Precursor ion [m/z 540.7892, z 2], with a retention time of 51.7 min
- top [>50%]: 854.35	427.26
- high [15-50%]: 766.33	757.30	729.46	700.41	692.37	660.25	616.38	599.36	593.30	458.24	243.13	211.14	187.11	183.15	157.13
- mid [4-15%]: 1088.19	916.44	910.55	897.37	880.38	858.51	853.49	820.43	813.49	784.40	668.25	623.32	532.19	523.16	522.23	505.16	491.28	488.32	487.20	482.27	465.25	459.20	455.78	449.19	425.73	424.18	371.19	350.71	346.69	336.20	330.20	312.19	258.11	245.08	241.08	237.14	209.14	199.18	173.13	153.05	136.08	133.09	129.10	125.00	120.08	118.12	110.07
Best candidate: HVVEQVQEL
Assignment confidence: near certain
Lower-ranked matches: none close
Modifications: none
Chemical formula: C47H77N13O16
Protein: Bridge-like lipid transfer protein family member 2 (BLTP2, Q14667)
Residues: 986-994
Organism: Homo sapiens
Peak assignments:
110.07 → immonium H
209.14 → a2
237.14 → b2
243.13 → y2-H2O
336.20 → b3
346.69 → b6++
371.19 → y3-H2O
465.25 → b4
593.30 → b5
692.37 → b6
820.43 → b7

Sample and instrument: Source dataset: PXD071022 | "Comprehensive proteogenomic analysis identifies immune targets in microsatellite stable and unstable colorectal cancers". Source organism: Homo sapiens. Sample conditions: material: primary tumor tissue (rectum); clinical group: rectum adenocarcinoma; extract: HLA class I peptides (W6/32 immunoprecipitation). Digestion: none; peptides measured without protease treatment. MS/MS acquired on Orbitrap Ascend.